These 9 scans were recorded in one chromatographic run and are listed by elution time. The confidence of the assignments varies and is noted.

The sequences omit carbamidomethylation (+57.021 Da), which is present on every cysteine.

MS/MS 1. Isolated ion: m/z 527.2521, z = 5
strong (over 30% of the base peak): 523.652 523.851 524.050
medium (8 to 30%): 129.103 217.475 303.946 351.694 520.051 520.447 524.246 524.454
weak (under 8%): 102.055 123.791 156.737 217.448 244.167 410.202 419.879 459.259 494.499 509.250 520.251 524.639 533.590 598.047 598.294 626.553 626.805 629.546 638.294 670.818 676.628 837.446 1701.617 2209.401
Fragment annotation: none made
Call: unidentified

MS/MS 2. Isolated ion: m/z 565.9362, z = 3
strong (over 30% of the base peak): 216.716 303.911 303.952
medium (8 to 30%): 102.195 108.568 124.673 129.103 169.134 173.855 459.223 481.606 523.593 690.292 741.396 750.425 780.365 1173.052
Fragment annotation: none made
Call: no reliable match

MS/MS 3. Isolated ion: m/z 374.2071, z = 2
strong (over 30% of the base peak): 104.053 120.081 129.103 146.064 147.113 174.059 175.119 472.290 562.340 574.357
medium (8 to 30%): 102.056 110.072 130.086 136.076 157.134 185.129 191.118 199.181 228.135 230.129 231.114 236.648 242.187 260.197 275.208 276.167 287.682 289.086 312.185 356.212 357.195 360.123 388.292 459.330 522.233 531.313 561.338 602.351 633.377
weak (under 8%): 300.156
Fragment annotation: y1 +K (147.113), y2 +L (260.197), y5 +VAM (561.338), y1-H2O (129.103), y1-NH3 (130.086), y2-H2O (242.187), imm. M (104.053)
Call: DAVAMLK
Confidence in the match: fair, 65%
Also possible: GGEDKLK selected as M+1, speculative, 10%; other, speculative, 25%
Different peptides fit this precursor.

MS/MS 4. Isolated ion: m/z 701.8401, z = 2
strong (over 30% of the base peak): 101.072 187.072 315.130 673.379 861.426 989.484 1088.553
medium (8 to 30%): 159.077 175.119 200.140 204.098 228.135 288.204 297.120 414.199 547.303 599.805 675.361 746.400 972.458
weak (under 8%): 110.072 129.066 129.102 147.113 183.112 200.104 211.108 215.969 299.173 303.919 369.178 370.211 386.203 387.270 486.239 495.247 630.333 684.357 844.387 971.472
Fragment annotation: none made
Call: unidentified

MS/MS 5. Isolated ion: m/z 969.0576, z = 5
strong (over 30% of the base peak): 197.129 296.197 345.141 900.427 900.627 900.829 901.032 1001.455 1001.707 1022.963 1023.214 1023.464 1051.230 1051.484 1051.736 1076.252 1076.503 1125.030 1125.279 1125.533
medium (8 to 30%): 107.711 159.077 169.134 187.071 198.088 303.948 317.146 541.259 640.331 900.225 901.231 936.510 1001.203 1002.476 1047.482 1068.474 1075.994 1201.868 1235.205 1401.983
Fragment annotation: none made
Call: unidentified

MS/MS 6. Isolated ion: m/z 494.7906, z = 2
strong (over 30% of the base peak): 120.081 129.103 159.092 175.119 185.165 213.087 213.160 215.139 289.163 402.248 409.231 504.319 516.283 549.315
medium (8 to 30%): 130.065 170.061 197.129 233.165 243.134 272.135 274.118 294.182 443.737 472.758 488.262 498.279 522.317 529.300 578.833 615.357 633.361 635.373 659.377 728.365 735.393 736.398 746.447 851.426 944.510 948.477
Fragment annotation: y2 +FK (294.182), y4 +PL (504.319), y5 +E (633.361), y6 +L (746.447), b2 +EL (243.134), y1-H2O (129.103), y5-H2O (615.357), a2 (215.139), imm. F (120.081)
Call: ELLEPLFK
Confidence in the match: fair, 80%
Also possible: other, speculative, 20%
Another precursor seems to contribute: LVLVLGDLHIPHR (3+, m/z 494.64): y1 (175.119), b2 (213.160), y3 (409.231), y4 (522.317), y5 (659.377), y8 (944.510)

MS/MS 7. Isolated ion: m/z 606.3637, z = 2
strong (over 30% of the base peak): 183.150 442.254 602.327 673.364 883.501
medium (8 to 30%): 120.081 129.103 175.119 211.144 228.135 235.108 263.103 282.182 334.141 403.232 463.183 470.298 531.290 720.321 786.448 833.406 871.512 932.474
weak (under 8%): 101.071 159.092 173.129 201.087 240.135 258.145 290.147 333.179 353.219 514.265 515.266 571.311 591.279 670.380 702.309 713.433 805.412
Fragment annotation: none made
Call: unidentified
Some peaks fit a peptide that may have been co-isolated: DFAEKELVPIAAQLDR (3+, m/z 605.66): y1 (175.119), b2 (263.103), y2 (290.147), b3 (334.141), y3 (403.232), b4 (463.183), y4 (531.290), b5 (591.279), y5 (602.327), y6 (673.364), b6 (720.321), y7 (786.448), b7 (833.406), y8 (883.501), b8 (932.474)

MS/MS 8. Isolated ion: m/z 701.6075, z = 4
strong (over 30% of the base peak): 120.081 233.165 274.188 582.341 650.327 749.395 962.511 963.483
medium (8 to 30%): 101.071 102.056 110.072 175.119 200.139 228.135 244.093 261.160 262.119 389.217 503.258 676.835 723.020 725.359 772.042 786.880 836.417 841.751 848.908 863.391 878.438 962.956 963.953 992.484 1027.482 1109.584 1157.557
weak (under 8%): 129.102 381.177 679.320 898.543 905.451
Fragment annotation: none made
Call: no confident match

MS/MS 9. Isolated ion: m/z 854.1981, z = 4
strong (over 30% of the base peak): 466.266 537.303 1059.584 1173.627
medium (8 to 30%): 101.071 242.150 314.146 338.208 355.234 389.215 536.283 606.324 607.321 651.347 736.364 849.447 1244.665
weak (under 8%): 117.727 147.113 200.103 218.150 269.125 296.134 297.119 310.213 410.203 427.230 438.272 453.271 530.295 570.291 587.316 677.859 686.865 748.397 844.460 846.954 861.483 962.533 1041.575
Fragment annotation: none made
Call: unknown

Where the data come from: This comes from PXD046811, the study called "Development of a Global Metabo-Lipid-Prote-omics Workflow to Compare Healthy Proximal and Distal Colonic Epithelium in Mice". Sample species: Mus musculus. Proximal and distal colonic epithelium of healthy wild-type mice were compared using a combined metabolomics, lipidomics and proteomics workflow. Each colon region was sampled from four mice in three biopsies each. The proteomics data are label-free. The sample: genotype: wild type; health: healthy. The protein sample was treated with trypsin for digestion. Measured on Q Exactive HF-X (HCD).